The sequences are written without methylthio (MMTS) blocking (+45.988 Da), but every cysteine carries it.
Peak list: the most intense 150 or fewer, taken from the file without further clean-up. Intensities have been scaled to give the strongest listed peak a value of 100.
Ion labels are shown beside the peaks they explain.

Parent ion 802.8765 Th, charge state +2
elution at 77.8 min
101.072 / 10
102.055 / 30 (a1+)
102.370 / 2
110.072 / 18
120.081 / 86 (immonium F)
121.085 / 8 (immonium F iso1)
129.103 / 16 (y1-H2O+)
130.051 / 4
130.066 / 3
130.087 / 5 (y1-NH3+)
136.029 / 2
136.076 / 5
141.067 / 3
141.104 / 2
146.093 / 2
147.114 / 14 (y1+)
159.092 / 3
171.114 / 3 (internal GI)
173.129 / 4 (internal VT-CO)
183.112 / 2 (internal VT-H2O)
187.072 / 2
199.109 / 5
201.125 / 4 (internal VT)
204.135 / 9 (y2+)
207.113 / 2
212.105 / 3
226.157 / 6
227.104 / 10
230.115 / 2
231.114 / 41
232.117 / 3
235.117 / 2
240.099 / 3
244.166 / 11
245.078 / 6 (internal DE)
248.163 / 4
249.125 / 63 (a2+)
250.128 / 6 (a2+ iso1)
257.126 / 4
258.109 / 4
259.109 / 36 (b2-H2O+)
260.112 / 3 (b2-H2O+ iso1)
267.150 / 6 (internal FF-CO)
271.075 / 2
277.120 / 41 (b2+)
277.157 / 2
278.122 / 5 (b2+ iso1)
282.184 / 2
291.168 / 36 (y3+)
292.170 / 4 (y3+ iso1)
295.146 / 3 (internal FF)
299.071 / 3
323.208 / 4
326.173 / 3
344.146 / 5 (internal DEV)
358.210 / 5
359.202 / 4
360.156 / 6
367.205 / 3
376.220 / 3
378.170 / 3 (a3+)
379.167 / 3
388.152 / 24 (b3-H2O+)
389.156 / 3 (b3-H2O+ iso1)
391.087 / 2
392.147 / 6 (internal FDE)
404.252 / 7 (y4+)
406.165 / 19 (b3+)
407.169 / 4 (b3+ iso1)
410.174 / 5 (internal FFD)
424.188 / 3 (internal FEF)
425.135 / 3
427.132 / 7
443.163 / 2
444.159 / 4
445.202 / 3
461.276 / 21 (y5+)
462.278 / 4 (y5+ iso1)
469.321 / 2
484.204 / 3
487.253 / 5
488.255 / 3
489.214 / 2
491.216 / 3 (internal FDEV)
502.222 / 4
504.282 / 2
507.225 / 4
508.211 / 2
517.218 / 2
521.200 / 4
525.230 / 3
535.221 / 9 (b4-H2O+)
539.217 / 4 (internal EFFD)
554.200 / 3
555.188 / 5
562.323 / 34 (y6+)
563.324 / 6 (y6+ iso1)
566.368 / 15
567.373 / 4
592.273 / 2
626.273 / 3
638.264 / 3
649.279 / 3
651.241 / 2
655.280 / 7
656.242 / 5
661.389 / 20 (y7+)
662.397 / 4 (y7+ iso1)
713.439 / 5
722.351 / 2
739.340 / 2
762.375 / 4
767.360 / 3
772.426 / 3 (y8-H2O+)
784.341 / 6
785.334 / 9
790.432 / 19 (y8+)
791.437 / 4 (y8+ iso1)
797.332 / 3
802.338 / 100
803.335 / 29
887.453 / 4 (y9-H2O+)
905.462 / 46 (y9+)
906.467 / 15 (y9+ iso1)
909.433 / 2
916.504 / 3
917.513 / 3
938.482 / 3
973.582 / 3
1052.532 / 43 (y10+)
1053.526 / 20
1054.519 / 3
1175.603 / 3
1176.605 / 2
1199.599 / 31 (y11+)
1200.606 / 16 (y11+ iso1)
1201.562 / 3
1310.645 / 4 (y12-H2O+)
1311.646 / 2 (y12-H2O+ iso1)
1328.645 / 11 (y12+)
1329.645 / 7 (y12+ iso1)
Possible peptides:
- EFEFFDEVTGISGK [high, 99%]
PTMs: none | Elemental formula: C74H105N15O25 | Theoretical neutral mass: 1603.7406 Da | Intensity explained: 60% | Source protein: Phosphatidylinositol 4-kinase STT4 (STT4, P37297) | Taxon: Saccharomyces cerevisiae

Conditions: organism=Saccharomyces cerevisiae. Conditions of this sample: material: mitochondria; method: Orbitrap Exploris 480, DDA positive mode. Proteolysis: trypsin.